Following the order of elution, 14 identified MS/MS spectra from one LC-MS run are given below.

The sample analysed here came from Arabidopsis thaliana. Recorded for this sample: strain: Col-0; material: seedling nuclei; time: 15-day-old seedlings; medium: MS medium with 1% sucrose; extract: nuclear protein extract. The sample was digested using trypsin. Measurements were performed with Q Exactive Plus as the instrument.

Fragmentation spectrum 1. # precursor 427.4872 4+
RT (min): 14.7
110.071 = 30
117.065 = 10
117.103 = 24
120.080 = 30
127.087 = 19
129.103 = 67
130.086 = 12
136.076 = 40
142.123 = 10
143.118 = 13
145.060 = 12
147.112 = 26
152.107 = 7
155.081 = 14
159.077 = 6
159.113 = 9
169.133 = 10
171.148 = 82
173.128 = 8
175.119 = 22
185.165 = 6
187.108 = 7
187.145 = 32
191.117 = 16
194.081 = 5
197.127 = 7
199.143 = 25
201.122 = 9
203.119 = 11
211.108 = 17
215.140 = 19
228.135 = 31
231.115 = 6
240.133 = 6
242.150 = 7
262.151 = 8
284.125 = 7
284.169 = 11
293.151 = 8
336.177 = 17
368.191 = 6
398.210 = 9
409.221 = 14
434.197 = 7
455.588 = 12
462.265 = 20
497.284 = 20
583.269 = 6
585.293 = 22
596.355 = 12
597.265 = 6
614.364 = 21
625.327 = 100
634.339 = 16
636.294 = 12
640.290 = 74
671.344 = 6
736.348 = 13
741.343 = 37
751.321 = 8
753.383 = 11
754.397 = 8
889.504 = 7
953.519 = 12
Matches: {"VVSGPGEKPM[Oxidation]IVVNHK": "99%"}
Bond coverage: 9 of 15
Fragment annotation: 147.112: y1 +K, 284.169: y2 +H, 398.210: y3 +N, 497.284: y4 +V, 596.355: y5 +V, 953.519: y8 +PM[Oxidation]I, 634.339: y11^2 +GEK, 455.588: y12^3 +P, 199.143: b2 +VV, 754.397: b8, 129.103: y1-H2O, 130.086: y1-NH3, 625.327: y11-H2O^2, 171.148: a2, 284.125: internal PGE, 110.071: immonium H

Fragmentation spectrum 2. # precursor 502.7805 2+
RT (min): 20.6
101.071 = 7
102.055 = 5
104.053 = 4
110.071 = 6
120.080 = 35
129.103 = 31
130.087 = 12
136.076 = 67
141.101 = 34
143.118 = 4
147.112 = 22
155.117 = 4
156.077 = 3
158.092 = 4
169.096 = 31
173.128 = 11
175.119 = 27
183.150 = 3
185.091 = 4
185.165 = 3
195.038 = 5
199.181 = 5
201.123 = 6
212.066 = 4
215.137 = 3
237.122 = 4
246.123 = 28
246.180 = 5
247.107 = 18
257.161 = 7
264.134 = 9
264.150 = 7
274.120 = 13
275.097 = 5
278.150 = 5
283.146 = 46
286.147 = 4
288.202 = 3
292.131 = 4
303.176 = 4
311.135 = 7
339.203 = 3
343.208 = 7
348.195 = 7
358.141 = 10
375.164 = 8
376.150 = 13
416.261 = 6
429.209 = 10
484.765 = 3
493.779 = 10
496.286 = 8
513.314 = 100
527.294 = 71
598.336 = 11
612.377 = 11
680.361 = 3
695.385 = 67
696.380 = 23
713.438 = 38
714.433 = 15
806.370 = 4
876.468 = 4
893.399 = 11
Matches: {"QYTVPLQR": "99%"}
Bond coverage: 6 of 7
Fragment annotation: 175.119: y1 +R, 303.176: y2 +Q, 416.261: y3 +L, 513.314: y4 +P, 257.161: y4^2, 612.377: y5 +V, 713.438: y6 +T, 292.131: b2 +QY, 158.092: y1-NH3, 286.147: y2-NH3, 496.286: y4-NH3, 274.120: b2-H2O, 375.164: b3-H2O, 376.150: b3-NH3, 101.071: a1, 264.134: a2, 493.779: prec-H2O^2, 339.203: internal PLQ, 136.076: immonium Y

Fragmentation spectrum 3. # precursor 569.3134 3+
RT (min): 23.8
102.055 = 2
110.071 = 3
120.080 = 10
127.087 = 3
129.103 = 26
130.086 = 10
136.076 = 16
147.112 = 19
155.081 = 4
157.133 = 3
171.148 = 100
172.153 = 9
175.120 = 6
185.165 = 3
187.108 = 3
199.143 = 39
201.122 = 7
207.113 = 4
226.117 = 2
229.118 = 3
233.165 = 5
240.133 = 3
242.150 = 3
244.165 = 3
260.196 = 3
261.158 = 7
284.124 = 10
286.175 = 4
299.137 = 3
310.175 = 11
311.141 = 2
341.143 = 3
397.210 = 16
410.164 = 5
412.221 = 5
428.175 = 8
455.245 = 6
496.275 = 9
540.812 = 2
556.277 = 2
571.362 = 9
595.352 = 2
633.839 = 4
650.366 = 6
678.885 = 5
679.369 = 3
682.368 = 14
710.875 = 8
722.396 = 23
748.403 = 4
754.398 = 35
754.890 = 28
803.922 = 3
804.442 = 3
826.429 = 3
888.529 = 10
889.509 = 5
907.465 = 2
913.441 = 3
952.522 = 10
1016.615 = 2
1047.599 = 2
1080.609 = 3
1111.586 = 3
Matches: {"VVSGPGEKPM[Oxidation]IVVSYK": "99%"}
Bond coverage: 12 of 15
Fragment annotation: 147.112: y1 +K, 310.175: y2 +Y, 397.210: y3 +S, 496.275: y4 +V, 595.352: y5 +V, 952.522: y8 +PM[Oxidation]I, 1080.609: y9 +K, 540.812: y9^2, 633.839: y11^2 +GE, 682.368: y12^2 +P, 710.875: y13^2 +G, 803.922: y15^2 +VS, 199.143: b2 +VV, 286.175: b3 +S, 754.398: b8, 1111.586: b11 +PM[Oxidation]I, 129.103: y1-H2O, 130.086: y1-NH3, 240.133: y4-NH3^2, 1016.615: y9-CH4SO, 650.366: y12-CH4SO^2, 171.148: a2, 127.087: internal GP-CO, 155.081: internal GP, 187.108: internal VS, 284.124: internal PGE, 299.137: internal SGPG, 341.143: internal GPGE, 412.221: internal PGEK, 102.055: immonium E, 136.076: immonium Y, 172.153: a2 M+1

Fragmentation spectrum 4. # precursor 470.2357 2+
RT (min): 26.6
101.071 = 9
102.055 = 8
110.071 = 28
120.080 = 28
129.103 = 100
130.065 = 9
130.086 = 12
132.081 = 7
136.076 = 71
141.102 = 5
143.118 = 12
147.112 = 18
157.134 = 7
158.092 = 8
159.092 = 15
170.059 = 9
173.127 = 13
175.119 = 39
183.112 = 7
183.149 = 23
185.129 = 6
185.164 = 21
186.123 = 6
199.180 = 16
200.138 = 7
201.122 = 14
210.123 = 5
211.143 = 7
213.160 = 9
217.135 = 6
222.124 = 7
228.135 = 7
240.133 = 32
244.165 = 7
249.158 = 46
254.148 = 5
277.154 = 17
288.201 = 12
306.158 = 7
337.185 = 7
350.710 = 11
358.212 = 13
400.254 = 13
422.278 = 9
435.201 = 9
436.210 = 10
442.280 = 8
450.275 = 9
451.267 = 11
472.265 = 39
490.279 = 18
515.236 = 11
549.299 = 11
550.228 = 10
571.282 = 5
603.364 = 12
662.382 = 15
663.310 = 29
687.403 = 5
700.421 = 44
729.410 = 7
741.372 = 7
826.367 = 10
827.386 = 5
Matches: {"LYLDEMR": "99%"}
Bond coverage: 6 of 6
Fragment annotation: 175.119: y1 +R, 306.158: y2 +M, 435.201: y3 +E, 550.228: y4 +D, 663.310: y5 +L, 826.367: y6 +Y, 277.154: b2 +LY, 158.092: y1-NH3, 249.158: a2, 102.055: immonium E, 136.076: immonium Y

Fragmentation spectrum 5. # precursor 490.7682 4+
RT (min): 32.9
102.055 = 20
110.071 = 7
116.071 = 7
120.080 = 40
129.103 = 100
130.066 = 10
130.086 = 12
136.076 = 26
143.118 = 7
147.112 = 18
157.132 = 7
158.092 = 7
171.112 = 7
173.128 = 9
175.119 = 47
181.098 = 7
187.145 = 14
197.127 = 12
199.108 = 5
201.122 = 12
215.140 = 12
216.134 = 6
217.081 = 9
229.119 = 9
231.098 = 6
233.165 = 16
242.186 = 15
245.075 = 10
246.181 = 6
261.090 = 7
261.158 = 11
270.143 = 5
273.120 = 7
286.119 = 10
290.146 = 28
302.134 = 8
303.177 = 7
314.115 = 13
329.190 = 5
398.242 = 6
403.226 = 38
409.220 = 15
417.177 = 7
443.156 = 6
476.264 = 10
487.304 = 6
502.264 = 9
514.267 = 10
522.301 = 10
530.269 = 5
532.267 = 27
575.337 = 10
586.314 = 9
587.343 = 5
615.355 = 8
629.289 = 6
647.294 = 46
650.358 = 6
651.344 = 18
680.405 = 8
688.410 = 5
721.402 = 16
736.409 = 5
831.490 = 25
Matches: {"LKMEITSKPTALDELDR": "99%"}
Bond coverage: 8 of 16
Fragment annotation: 175.119: y1 +R, 290.146: y2 +D, 403.226: y3 +L, 532.267: y4 +E, 647.294: y5 +D, 242.186: b2 +LK, 502.264: b4 +ME, 615.355: b5 +I, 158.092: y1-NH3, 273.120: y2-NH3, 514.267: y4-H2O, 629.289: y5-H2O, 270.143: internal PTA, 102.055: immonium E

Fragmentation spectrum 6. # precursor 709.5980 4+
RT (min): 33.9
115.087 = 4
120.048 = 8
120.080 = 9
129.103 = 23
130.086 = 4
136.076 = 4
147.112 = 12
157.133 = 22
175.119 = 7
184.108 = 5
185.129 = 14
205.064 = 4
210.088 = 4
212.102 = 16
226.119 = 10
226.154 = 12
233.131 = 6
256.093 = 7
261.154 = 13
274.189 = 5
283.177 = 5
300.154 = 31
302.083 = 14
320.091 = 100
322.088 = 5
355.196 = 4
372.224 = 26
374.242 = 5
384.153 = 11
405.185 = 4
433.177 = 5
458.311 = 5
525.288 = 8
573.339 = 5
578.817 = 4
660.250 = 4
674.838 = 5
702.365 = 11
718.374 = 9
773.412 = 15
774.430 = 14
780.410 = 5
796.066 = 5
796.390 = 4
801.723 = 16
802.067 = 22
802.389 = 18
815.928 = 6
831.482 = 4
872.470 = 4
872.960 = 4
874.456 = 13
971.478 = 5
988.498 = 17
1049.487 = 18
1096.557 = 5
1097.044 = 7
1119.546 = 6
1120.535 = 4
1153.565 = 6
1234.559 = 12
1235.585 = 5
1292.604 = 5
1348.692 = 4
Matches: {"DGM[Oxidation]LPNGDFELGPKPSDM[Oxidation]KGTEILNK": "90%"}
Bond coverage: 12 of 25
Fragment annotation: 147.112: y1 +K, 261.154: y2 +N, 374.242: y3 +L, 774.430: y7, 525.288: y9^2 +M[Oxidation]K, 1348.692: y12 +PSD, 674.838: y12^2, 815.928: y15^2 +GPK, 872.470: y16^2 +L, 1096.557: y20^2, 1153.565: y21^2 +N, 801.723: y22^3 +P, 320.091: b3 +DGM[Oxidation], 433.177: b4 +L, 129.103: y1-H2O, 130.086: y1-NH3, 256.093: b3-CH4SO, 302.083: b3-H2O, 283.177: internal GPK, 300.154: internal ELG, 384.153: internal PNGD, 120.080: immonium F

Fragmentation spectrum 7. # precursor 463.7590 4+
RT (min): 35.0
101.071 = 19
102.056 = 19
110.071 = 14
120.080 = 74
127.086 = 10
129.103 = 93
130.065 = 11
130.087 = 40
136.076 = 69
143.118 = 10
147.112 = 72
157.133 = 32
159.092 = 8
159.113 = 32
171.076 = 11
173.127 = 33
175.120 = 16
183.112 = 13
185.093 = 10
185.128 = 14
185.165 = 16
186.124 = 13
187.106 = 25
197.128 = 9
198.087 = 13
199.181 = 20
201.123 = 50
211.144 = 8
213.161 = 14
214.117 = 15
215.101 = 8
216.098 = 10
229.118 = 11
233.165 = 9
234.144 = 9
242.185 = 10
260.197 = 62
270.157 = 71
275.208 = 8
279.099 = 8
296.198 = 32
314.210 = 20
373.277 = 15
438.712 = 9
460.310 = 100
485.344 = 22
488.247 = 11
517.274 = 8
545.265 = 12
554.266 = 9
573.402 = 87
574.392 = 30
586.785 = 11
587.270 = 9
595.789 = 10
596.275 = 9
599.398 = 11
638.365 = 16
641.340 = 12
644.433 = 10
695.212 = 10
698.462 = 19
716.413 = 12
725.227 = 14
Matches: {"ETKKEYDVNTAISLLK": "90%"}
Bond coverage: 7 of 15
Fragment annotation: 147.112: y1 +K, 260.197: y2 +L, 373.277: y3 +L, 460.310: y4 +S, 573.402: y5 +I, 644.433: y6 +A, 554.266: b9^2, 129.103: y1-H2O, 130.087: y1-NH3, 242.185: y2-H2O, 314.210: y6-NH3^2, 438.712: b7-H2O^2, 488.247: b8-H2O^2, 545.265: b9-H2O^2, 595.789: b10-H2O^2, 596.275: b10-NH3^2, 102.056: a1, 136.076: immonium Y

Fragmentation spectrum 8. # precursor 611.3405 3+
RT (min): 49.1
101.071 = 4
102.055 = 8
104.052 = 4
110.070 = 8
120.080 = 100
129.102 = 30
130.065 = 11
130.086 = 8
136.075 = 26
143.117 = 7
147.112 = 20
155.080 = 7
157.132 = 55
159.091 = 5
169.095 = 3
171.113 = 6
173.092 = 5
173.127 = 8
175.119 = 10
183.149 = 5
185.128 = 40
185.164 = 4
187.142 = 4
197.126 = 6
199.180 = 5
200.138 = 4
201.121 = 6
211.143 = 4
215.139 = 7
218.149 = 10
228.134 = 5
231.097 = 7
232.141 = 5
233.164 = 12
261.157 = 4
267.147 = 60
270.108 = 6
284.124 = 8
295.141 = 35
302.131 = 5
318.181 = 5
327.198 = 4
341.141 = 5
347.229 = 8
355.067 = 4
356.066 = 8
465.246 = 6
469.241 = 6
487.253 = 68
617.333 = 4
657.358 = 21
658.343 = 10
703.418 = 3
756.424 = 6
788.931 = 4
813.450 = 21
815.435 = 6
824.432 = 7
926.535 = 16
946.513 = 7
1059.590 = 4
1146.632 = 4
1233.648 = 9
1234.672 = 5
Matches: {"ALATELSSIQDKLDSLK": "99%"}
Bond coverage: 9 of 16
Fragment annotation: 147.112: y1 +K, 347.229: y3 +SL, 703.418: y6 +KLD, 946.513: y8 +QD, 1059.590: y9 +I, 1146.632: y10 +S, 1233.648: y11 +S, 617.333: y11^2, 788.931: y14^2 +TEL, 824.432: y15^2 +A, 185.128: b2 +AL, 129.102: y1-H2O, 130.086: y1-NH3, 465.246: y8-NH3^2, 815.435: y15-H2O^2, 157.132: a2, 284.124: internal ATE-H2O, 302.131: internal ATE, 101.071: immonium Q, 102.055: immonium E

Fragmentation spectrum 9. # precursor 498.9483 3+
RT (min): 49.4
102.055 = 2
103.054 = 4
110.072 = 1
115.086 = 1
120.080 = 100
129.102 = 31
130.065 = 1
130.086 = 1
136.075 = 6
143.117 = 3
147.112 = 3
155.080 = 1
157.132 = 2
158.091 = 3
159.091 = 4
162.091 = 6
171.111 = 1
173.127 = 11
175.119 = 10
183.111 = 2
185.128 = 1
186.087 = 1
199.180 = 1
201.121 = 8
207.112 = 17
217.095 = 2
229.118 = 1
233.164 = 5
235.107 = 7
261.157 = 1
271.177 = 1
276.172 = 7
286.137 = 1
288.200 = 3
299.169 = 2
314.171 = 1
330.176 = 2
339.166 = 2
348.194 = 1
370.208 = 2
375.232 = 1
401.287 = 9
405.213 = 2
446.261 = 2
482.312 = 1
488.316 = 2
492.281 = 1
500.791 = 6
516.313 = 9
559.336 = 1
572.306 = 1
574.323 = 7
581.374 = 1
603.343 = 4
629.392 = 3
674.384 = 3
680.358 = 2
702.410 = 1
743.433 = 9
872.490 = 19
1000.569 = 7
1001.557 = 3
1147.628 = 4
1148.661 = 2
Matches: {"FSIFKENLDLIR": "99%"}
Bond coverage: 11 of 11
Fragment annotation: 175.119: y1 +R, 288.200: y2 +I, 401.287: y3 +L, 516.313: y4 +D, 629.392: y5 +L, 743.433: y6 +N, 872.490: y7 +E, 1000.569: y8 +K, 500.791: y8^2, 1147.628: y9 +F, 574.323: y9^2, 674.384: y11^2 +SI, 235.107: b2 +FS, 348.194: b3 +I, 158.091: y1-NH3, 271.177: y2-NH3, 492.281: y8-NH3^2, 217.095: b2-H2O, 330.176: b3-H2O, 207.112: a2, 173.127: internal SI-CO, 183.111: internal SI-H2O, 201.121: internal SI, 229.118: internal LD, 233.164: internal IF-CO, 261.157: internal IF, 276.172: internal FK, 405.213: internal FKE, 102.055: immonium E, 120.080: immonium F

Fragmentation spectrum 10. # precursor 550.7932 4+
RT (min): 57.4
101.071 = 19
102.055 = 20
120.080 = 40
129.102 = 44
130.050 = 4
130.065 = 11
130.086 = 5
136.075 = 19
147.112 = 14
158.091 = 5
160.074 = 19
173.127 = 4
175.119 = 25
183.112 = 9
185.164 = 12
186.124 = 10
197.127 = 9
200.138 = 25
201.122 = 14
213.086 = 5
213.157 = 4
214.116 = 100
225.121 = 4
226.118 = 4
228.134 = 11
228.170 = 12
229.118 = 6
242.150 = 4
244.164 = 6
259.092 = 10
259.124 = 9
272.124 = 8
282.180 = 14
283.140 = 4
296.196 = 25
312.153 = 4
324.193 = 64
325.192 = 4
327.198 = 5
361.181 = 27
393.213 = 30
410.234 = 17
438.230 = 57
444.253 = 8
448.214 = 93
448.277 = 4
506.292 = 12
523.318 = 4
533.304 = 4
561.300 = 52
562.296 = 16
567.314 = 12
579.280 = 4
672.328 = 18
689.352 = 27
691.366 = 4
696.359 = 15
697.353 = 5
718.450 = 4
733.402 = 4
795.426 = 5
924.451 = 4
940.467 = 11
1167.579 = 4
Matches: {"EEVKVEVEDKNVLQISGER": "90%"}
Bond coverage: 6 of 18
Fragment annotation: 175.119: y1 +R, 361.181: y3 +GE, 448.214: y4 +S, 561.300: y5 +I, 689.352: y6 +Q, 259.092: b2 +EE, 158.091: y1-NH3, 672.328: y6-NH3, 393.213: y7-NH3^2, 567.314: b5-H2O, 696.359: b6-H2O, 795.426: b7-H2O, 1167.579: b10-H2O, 102.055: a1, 101.071: immonium Q

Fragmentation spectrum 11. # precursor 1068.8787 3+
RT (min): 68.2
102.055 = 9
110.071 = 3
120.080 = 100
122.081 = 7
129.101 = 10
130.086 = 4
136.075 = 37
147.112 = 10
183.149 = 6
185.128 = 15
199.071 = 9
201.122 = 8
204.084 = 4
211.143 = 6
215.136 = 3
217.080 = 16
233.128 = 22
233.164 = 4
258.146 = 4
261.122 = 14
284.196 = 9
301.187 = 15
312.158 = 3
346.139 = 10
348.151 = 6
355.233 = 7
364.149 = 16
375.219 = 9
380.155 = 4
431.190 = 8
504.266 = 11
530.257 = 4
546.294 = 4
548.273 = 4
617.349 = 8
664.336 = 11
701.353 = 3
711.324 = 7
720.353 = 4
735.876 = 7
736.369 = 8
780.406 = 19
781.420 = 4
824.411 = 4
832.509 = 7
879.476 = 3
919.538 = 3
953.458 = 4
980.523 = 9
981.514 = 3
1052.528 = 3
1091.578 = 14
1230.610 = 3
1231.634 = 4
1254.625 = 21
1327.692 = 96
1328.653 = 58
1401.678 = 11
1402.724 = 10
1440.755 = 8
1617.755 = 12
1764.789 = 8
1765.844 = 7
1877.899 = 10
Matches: {"LAVAINHLSGDYFSEFLPYSTVYLEVEK": "99%"}
Bond coverage: 19 of 27
Fragment annotation: 147.112: y1 +K, 375.219: y3 +VE, 504.266: y4 +E, 617.349: y5 +L, 780.406: y6 +Y, 879.476: y7 +V, 980.523: y8 +T, 1230.610: y10 +YS, 1327.692: y11 +P, 664.336: y11^2, 1440.755: y12 +L, 185.128: b2 +LA, 284.196: b3 +V, 355.233: b4 +A, 832.509: b8, 919.538: b9 +S, 1091.578: b11 +GD, 546.294: b11^2, 1254.625: b12 +Y, 701.353: b13^2 +F, 1617.755: b15 +SE, 1877.899: b17 +FL, 129.101: y1-H2O, 130.086: y1-NH3, 258.146: y2-H2O, 735.876: b14-H2O^2, 736.369: b14-NH3^2, 183.149: internal LP-CO, 199.071: internal SE-H2O, 201.122: internal LS, 211.143: internal LP, 217.080: internal SE, 233.128: internal PY-CO, 261.122: internal PY, 346.139: internal FSE-H2O, 348.151: internal PYS, 364.149: internal FSE, 102.055: immonium E, 110.071: immonium H, 120.080: immonium F, 136.075: immonium Y

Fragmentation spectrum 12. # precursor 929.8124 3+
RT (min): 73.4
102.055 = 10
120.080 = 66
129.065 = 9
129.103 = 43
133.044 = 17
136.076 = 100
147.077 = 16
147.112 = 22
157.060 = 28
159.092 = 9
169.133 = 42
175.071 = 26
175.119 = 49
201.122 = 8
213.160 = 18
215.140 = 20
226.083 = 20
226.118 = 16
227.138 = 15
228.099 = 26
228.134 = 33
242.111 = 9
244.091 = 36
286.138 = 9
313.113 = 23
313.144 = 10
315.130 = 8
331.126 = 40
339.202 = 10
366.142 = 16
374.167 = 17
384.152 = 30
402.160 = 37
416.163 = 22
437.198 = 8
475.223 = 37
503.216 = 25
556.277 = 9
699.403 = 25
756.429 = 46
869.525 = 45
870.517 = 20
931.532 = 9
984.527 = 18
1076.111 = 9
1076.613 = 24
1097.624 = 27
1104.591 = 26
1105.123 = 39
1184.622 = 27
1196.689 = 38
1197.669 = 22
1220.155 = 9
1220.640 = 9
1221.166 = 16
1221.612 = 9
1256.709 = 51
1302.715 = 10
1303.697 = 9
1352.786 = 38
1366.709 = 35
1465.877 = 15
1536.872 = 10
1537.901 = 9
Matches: {"SSSSAC[Carbamidomethyl]GSADVLEALGVVLDLGPEGIKR": "90%"}
Bond coverage: 12 of 27 | Protein's organism: Arabidopsis thaliana
Fragment annotation: 175.119: y1 +R, 699.403: y6, 756.429: y7 +G, 869.525: y8 +L, 1097.624: y10 +LD, 1196.689: y11 +V, 1352.786: y13 +GV, 1465.877: y14 +L, 1076.111: y21^2, 1184.622: y23^2 +C[Carbamidomethyl]G, 1220.155: y24^2 +A, 175.071: b2 +SS, 157.060: b2-H2O, 244.091: b3-H2O, 331.126: b4-H2O, 402.160: b5-H2O, 147.077: a2, 286.138: internal ADV, 102.055: immonium E, 133.044: immonium C(cam)

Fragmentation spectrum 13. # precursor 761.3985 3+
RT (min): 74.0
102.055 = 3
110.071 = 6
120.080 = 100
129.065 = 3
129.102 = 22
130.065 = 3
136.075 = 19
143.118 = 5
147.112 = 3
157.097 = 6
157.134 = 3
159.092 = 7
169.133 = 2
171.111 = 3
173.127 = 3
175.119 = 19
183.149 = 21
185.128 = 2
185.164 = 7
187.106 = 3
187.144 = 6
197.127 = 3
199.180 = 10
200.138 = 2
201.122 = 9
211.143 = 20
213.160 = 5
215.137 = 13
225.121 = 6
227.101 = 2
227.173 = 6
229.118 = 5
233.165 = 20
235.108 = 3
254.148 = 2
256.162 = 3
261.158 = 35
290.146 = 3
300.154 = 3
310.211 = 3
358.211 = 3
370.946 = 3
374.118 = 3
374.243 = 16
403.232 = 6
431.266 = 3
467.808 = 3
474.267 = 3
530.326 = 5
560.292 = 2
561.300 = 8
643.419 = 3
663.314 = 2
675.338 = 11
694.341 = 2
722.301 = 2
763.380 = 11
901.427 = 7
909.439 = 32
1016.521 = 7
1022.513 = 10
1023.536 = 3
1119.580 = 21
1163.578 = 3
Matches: {"IFLIGVEEDFPLFSNSAIDR": "99%"}
Bond coverage: 13 of 19 | Protein's organism: Arabidopsis thaliana
Fragment annotation: 175.119: y1 +R, 290.146: y2 +D, 403.232: y3 +I, 474.267: y4 +A, 561.300: y5 +S, 675.338: y6 +N, 909.439: y8 +FS, 1022.513: y9 +L, 1119.580: y10 +P, 560.292: y10^2, 261.158: b2 +IF, 374.243: b3 +L, 643.419: b6 +IGV, 1016.521: b9 +EED, 1163.578: b10 +F, 233.165: a2, 129.102: internal GV-CO, 143.118: internal IG-CO, 157.097: internal GV, 157.134: internal AI-CO, 171.111: internal IG, 183.149: internal PL-CO, 185.128: internal AI, 199.180: internal LI-CO, 201.122: internal VE-CO, 211.143: internal PL, 227.173: internal LI, 229.118: internal VE, 235.108: internal FS, 300.154: internal AID, 358.211: internal FPL, 374.118: internal EED, 431.266: internal FLIG, 102.055: immonium E, 120.080: immonium F

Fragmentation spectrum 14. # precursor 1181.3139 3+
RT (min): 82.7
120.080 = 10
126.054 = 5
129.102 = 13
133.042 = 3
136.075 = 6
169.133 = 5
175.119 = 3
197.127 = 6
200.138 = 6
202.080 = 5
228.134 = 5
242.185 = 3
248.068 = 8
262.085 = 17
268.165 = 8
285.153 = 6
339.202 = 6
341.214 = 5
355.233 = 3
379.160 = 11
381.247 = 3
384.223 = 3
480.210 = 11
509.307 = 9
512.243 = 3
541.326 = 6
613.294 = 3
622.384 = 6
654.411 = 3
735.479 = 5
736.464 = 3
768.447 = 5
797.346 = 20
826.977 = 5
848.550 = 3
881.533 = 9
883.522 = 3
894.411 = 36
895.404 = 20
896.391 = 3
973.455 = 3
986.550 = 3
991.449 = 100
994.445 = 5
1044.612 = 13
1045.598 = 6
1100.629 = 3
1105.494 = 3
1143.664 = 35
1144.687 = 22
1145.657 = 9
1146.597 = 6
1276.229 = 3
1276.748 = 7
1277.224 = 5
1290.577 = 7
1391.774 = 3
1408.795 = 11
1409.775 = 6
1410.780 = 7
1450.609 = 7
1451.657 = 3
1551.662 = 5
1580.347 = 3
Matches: {"LKALDLNLYVPVALQLLLTC[Carbamidomethyl]GKNPPPGYTC[Carbamidomethyl]SI": "90%"}
Bond coverage: 15 of 31
Fragment annotation: 379.160: y3 +C[Carbamidomethyl]SI, 480.210: y4 +T, 797.346: y7 +PGY, 894.411: y8 +P, 991.449: y9 +P, 1105.494: y10 +N, 1450.609: y13 +C[Carbamidomethyl]GK, 1551.662: y14 +T, 242.185: b2 +LK, 541.326: b5 +ALD, 654.411: b6 +L, 768.447: b7 +N, 881.533: b8 +L, 1044.612: b9 +Y, 1143.664: b10 +V, 1276.229: b23^2, 973.455: y9-H2O, 169.133: internal VP-CO, 197.127: internal VP, 200.138: internal KA, 228.134: internal LN, 248.068: internal C[Carbamidomethyl]S, 262.085: internal TC[Carbamidomethyl], 268.165: internal PVA, 341.214: internal LNL, 355.233: internal LQL, 381.247: internal PVAL, 509.307: internal PVALQ, 512.243: internal PPPGY, 613.294: internal PPPGYT, 622.384: internal PVALQL, 133.042: immonium C(cam), 136.075: immonium Y